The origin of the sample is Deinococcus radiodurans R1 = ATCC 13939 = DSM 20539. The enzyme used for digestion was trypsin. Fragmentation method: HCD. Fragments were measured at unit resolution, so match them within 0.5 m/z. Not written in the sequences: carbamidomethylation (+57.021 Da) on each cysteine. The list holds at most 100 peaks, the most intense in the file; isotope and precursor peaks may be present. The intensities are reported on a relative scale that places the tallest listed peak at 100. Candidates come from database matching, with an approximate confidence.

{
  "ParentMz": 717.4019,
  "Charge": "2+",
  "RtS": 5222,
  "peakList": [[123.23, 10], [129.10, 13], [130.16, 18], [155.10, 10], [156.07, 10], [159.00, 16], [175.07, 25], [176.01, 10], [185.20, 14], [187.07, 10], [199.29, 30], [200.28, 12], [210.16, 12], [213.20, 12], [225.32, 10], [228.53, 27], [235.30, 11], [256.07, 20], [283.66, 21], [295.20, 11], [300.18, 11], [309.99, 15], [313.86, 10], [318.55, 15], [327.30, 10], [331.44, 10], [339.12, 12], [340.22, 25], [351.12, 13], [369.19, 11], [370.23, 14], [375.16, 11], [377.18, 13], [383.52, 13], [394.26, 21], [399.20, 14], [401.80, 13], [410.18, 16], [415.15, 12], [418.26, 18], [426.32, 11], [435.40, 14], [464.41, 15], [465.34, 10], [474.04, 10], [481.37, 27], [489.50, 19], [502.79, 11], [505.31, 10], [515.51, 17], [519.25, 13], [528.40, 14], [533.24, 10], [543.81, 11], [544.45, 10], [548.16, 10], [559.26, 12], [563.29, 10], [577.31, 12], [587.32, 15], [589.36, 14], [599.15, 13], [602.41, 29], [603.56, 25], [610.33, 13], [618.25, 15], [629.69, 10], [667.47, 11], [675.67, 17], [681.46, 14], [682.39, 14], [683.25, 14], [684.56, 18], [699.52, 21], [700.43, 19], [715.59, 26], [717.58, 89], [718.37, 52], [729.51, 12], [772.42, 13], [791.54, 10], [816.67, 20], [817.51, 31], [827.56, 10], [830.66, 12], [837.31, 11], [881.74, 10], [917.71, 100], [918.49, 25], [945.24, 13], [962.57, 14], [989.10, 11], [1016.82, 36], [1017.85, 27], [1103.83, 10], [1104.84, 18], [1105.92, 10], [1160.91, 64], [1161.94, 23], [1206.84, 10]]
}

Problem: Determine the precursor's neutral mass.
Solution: Result 1432.789 Da; calc: (m/z − 1.00728) × 2.

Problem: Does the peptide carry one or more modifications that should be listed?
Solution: No reportable modification.

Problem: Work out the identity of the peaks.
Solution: 917.71 is y(8)+; 1160.91 is y(11)+; 1016.82 is y(9)+; 602.41 is y(5)+; 1017.85 is y(9)+ isotope; 175.07 is b(2)+ or y(1)+; 1161.94 is y(11)+ isotope; 816.67 is y(7)+; 489.50 is a(6)+; 418.26 is b(5)+; 515.51 is y(4)+; 383.52 is y(3)-H2O+; 331.44 is b(4)+; 1103.83 is y(10)+

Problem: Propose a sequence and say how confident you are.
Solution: SSVGSVTTLSNLLR (prob. 99%)

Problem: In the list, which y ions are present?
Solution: y4, y5, y7, y8, y9, y10 and y11.

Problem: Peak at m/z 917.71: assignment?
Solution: It is y(8)+ at m/z 917.71: the last 8 residues (TTLSNLLR), charge 1+.